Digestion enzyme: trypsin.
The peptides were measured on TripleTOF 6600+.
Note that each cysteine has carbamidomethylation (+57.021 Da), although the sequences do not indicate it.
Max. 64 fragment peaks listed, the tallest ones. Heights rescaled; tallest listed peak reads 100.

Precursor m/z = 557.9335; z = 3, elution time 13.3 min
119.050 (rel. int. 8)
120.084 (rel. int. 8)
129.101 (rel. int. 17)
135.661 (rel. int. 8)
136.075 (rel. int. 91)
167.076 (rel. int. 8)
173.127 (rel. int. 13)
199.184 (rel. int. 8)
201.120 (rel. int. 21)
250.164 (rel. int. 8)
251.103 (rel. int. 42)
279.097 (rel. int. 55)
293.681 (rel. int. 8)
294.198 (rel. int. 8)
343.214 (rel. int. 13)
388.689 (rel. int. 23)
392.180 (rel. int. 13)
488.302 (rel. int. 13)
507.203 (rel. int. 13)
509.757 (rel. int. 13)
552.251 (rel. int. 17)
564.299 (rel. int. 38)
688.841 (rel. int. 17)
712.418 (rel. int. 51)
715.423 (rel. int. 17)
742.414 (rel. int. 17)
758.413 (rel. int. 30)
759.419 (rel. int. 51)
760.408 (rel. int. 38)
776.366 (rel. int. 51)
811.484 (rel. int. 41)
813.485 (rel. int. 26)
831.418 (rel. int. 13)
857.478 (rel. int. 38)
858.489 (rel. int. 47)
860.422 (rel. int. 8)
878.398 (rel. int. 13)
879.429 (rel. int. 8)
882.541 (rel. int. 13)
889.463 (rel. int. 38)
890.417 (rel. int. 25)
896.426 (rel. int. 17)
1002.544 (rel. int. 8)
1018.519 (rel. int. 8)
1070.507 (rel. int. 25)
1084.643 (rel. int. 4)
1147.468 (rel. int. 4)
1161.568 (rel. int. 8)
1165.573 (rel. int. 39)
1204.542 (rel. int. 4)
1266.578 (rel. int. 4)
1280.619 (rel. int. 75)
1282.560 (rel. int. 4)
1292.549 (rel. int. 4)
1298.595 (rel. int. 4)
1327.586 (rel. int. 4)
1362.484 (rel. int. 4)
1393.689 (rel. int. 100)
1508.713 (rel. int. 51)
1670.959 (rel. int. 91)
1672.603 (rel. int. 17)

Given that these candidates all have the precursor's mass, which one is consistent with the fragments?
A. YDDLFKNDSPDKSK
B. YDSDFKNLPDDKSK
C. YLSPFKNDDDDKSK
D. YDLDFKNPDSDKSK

Answer D: YDLDFKNPDSDKSK.

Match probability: 0.99
Interpreted peaks:
  120.084 Imm-F
  129.101 y_1-H2O
  136.075 Imm-Y
  251.103 a_2
  279.097 b_2
  388.689 y_7^2
  392.180 b_3
  507.203 b_4
  509.757 y_9^2
  552.251 precursor-NH3^3
  564.299 y_5
  688.841 y_12-NH3^2
  776.366 y_7
  878.398 b_7-H2O
  890.417 y_8
  896.426 b_7
  1018.519 y_9
  1165.573 y_10
  1280.619 y_11
  1292.549 b_11-H2O
  1393.689 y_12
  1508.713 y_13